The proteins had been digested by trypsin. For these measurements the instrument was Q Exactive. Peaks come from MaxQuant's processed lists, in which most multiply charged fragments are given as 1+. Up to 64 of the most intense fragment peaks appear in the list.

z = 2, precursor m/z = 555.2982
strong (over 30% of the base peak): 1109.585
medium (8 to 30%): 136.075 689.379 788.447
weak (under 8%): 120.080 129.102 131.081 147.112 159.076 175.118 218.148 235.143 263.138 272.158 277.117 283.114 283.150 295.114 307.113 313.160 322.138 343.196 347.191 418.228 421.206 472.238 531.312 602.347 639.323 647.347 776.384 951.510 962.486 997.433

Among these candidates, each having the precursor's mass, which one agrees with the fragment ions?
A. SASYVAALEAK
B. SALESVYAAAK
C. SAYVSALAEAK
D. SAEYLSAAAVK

C (SAYVSALAEAK).

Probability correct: 99%
Fragment annotation: 129.102 y1-H2O+, 131.081 a2+, 136.075 imm(Y), 147.112 y1+, 159.076 b2+, 218.148 y2+, 235.143 YV-CO internal, 263.138 YV internal, 272.158 SAL internal, 322.138 b3+, 343.196 SALA internal, 347.191 y3+, 418.228 y4+, 421.206 b4+, 531.312 y5+, 602.347 y6+, 689.379 y7+, 788.447 y8+, 951.510 y9+, 1109.585 precursor+